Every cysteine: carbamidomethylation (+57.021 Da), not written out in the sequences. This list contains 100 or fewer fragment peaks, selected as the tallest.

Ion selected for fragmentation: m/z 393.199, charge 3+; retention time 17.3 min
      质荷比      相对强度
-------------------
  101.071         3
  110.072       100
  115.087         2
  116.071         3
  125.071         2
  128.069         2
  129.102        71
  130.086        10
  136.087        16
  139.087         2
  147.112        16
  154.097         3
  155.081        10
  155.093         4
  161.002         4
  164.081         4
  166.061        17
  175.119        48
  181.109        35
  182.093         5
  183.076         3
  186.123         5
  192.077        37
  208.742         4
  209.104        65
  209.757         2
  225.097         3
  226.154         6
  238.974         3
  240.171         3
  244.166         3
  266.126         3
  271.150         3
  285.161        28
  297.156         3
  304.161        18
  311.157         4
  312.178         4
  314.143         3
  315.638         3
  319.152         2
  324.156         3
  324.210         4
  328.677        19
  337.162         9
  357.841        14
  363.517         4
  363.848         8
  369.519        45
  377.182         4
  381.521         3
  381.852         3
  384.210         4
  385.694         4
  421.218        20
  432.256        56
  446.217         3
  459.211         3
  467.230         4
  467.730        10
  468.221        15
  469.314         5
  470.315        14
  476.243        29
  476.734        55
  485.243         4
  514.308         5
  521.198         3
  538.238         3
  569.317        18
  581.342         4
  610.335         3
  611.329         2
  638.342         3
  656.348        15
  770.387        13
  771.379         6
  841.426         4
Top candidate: AHQANSHKER
Estimated probability: 0.99
Modified residues: none; Monoisotopic mass: 1176.5748 Da; Backbone bonds with an ion: 9 of 9; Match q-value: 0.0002; From protein: Uracil-DNA glycosylase (UNG, P13051); Protein positions: 220-229; Species: Homo sapiens; Precursor neutral mass: 1176.575 Da; Residues the ladder does not order: none
Fragment ions: 101.071 -> Q immonium, 110.072 -> H immonium, 175.119 -> y1+, 181.109 -> a2+, 209.104 -> b2+, 225.097 -> int(SH), 266.126 -> int(HQ), 285.161 -> y4++, 304.161 -> y2+, 314.143 -> int(QAN), 319.152 -> b3-H2O+, 328.677 -> y5++, 337.162 -> b3+, 369.519 -> y9+++, 377.182 -> y6-NH3++, 385.694 -> y6++, 421.218 -> y7++, 432.256 -> y3+, 476.243 -> y8-H2O++, 476.734 -> y8-NH3++, 485.243 -> y8++, 569.317 -> y4+, 638.342 -> y5-H2O+, 656.348 -> y5+, 770.387 -> y6+, 841.426 -> y7+

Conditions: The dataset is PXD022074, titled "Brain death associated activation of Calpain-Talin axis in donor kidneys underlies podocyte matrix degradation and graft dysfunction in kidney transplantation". The sample was sourced from Homo sapiens. Sample conditions: run type: fraction series; material: kidney cortex biopsy, pooled; fraction: gel slice 17. Digestion protease: trypsin. The instrument in this experiment was Q Exactive HF.